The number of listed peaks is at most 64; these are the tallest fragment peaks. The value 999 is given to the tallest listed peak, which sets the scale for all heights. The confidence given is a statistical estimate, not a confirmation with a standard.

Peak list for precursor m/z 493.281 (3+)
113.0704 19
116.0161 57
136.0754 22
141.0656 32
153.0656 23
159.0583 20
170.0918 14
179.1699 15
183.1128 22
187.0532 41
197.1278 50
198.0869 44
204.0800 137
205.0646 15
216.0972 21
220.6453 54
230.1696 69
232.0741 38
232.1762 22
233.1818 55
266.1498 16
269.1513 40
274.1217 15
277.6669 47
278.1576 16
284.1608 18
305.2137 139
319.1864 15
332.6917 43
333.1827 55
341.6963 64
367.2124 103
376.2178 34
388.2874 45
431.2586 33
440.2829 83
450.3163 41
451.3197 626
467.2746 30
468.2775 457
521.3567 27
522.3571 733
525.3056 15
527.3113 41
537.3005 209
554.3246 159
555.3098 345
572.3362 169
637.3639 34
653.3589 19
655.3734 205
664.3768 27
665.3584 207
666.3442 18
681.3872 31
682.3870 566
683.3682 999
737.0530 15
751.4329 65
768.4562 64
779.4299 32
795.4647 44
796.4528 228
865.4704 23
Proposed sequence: (+304.21)-YSQIC(+57.02)AK(+304.21) (confidence 0.99)
Mods: a TMTpro tag on the N-terminus, carbamidomethylation on C5 and a TMTpro tag on K7; Share of listed intensity explained: 78%; Backbone bonds with an ion: 6 of 6; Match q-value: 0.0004; Neutral mass: 1476.821 Da
Ions assigned:
451.3197: y1+
522.3571: y2+
682.3870: y3+
341.6963: y3++
795.4647: y4+
468.2775: b1+
555.3098: b2+
683.3682: b3+
796.4528: b4+
664.3768: y3-H2O+
333.1827: y3-NH3++
537.3005: b2-H2O+
665.3584: b3-H2O+
666.3442: b3-NH3+
779.4299: b4-NH3+
440.2829: a1+
527.3113: a2+
655.3734: a3+
768.4562: a4+
198.0869: int. SQ-H2O
204.0800: int. C(+57.02)A-CO
216.0972: int. SQ
232.0741: int. C(+57.02)A
274.1217: int. IC(+57.02)
136.0754: immonium Y
305.2137: intact tag

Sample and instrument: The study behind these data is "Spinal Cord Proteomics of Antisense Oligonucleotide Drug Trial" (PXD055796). Derived from Homo sapiens. Sample conditions: run type: fraction series; material: spinal cord tissue; extract: high-pH reversed-phase peptide fraction; fraction: 05. Cleaved with trypsin. Run on Orbitrap Astral, fragmented with HCD.